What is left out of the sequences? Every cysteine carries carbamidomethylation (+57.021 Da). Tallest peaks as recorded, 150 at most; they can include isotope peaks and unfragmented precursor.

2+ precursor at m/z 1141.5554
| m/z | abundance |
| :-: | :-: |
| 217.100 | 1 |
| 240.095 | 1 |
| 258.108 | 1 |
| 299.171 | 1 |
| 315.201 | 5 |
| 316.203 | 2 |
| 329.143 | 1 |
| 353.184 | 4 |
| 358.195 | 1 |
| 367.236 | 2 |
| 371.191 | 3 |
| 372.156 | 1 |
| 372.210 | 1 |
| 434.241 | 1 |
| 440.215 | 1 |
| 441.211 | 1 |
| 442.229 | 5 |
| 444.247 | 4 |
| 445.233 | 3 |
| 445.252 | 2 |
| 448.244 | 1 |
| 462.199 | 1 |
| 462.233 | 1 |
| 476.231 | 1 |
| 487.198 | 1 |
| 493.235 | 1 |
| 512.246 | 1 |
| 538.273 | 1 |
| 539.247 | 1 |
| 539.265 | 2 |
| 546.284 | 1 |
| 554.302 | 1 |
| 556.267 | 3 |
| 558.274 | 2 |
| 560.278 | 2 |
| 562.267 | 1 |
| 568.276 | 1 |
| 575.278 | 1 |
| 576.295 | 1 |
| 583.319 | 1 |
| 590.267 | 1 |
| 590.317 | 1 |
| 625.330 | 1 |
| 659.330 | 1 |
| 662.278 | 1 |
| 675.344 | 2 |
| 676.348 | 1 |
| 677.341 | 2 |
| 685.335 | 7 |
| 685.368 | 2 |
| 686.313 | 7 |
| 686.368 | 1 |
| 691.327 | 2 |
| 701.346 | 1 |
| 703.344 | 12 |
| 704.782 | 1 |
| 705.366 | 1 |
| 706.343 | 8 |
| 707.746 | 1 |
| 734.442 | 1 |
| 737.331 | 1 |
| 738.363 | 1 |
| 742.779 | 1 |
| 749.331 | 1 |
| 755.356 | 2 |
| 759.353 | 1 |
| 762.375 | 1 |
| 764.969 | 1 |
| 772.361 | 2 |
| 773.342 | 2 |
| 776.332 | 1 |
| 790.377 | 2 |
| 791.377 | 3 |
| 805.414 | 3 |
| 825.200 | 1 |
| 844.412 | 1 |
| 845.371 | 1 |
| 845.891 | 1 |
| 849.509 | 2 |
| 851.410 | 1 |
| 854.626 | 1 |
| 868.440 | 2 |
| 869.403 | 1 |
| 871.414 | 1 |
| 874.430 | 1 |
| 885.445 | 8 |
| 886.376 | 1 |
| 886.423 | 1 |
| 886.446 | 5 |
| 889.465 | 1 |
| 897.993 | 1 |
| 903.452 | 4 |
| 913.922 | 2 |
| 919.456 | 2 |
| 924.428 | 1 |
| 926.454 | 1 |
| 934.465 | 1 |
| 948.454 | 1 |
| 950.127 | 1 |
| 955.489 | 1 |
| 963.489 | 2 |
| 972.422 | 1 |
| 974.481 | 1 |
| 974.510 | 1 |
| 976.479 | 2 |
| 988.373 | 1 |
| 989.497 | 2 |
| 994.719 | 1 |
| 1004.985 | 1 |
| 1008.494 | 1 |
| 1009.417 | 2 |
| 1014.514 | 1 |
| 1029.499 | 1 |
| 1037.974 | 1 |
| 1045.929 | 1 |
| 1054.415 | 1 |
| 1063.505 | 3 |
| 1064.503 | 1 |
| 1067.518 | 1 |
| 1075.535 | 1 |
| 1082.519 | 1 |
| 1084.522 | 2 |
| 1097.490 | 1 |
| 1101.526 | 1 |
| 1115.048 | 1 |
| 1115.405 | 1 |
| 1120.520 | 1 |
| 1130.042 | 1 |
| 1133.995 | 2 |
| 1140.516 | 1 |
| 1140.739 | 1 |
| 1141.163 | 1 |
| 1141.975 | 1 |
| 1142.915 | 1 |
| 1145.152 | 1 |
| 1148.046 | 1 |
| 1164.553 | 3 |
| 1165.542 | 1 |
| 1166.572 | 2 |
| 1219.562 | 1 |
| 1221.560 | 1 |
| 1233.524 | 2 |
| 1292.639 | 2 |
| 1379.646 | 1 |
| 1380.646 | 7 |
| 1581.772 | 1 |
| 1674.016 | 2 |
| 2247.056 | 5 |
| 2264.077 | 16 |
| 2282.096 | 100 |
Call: EQIANFSISQTSGNVFDEPAK
Confidence: 98%
Could also be: none
PTMs: none
Precursor error: +4.4 ppm
Intensity explained: 59%
Source protein: Lon protease homolog, mitochondrial (pim1, Q09769)
Position in protein: 365-385
Taxon: Schizosaccharomyces pombe
Neutral mass: 2281.096 Da
Order taken from the database: E1-Q2, F16-D17, P19-K21
Explained peaks: 315.201 [y3], 444.247 [y4], 706.343 [y6], 805.414 [y7], 919.456 [y8], 976.479 [y9], 1063.505 [y10], 1164.553 [y11], 1292.639 [y12], 1379.646 [y13], 258.108 [b2], 371.191 [b3], 442.229 [b4], 556.267 [b5], 703.344 [b6], 790.377 [b7], 903.452 [b8], 738.363 [y14-NH3++], 240.095 [b2-H2O], 353.184 [b3-H2O], 538.273 [b5-H2O], 539.247 [b5-NH3], 685.335 [b6-H2O], 686.313 [b6-NH3], 772.361 [b7-H2O], 773.342 [b7-NH3], 885.445 [b8-H2O], 886.423 [b8-NH3], 1101.526 [b10-NH3], 675.344 [a6], 762.375 [a7], 2282.096 [parent], 299.171 [internal-IAN], 462.233 [internal-NFSI], 316.203 [y3 isotope], 445.252 [y4 isotope], 676.348 [a6 isotope], 886.446 [b8-H2O isotope], 1064.503 [y10 isotope]

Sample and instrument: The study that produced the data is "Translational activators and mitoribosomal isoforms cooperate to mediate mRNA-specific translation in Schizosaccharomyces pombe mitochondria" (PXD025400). The sample comes from Schizosaccharomyces pombe 927. Sample conditions: material: mitochondria; extract: anti-cMyc immunoprecipitate. Proteins were subjected to digestion with trypsin. MS/MS acquired on timsTOF Pro.